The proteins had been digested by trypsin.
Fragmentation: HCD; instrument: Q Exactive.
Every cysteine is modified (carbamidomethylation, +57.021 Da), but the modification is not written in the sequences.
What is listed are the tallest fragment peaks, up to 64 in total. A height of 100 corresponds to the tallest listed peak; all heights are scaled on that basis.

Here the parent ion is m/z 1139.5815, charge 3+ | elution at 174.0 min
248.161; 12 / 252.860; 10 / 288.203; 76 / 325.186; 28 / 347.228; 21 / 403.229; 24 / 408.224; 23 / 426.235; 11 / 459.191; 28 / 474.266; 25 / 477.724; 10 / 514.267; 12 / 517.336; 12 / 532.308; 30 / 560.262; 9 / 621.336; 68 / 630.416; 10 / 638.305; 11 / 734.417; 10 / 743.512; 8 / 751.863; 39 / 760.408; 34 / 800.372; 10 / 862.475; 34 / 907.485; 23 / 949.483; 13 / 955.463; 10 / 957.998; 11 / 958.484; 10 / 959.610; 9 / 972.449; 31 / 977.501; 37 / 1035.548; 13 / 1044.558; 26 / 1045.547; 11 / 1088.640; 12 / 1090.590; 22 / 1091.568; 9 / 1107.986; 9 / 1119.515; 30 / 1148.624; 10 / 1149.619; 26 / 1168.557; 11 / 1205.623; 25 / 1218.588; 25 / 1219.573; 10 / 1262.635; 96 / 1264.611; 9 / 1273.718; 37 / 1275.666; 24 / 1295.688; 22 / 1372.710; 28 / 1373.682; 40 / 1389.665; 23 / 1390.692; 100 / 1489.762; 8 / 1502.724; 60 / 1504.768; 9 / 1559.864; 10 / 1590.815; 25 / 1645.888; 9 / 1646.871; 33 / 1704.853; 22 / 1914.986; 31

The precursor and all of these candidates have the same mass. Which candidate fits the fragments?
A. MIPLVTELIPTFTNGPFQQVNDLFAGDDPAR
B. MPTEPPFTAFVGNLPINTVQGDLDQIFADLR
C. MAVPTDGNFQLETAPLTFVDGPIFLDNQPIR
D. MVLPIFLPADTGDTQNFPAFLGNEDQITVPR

B: MPTEPPFTAFVGNLPINTVQGDLDQIFADLR. Matched b and y ions: 0 for A, 24 for B, 1 for C and 1 for D.

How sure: 0.99
What each peak is:
288.203 → y2
403.229 → y3
474.266 → y4
621.336 → y5
734.417 → y6
862.475 → y7
977.501 → y8
1090.590 → y9
1205.623 → y10
1262.635 → y11
1390.692 → y12
1489.762 → y13
1590.815 → y14
1704.853 → y15
1914.986 → y17
957.998 → y17^2
1149.619 → y21^2
459.191 → b4
800.372 → b7
972.449 → b9
1119.515 → b10
1218.588 → b11
1389.665 → b13
1502.724 → b14
1373.682 → y12-NH3
949.483 → y17-NH3^2
1091.568 → y20-NH3^2
325.186 → internal NLP
426.235 → internal PINT
514.267 → internal PPFTA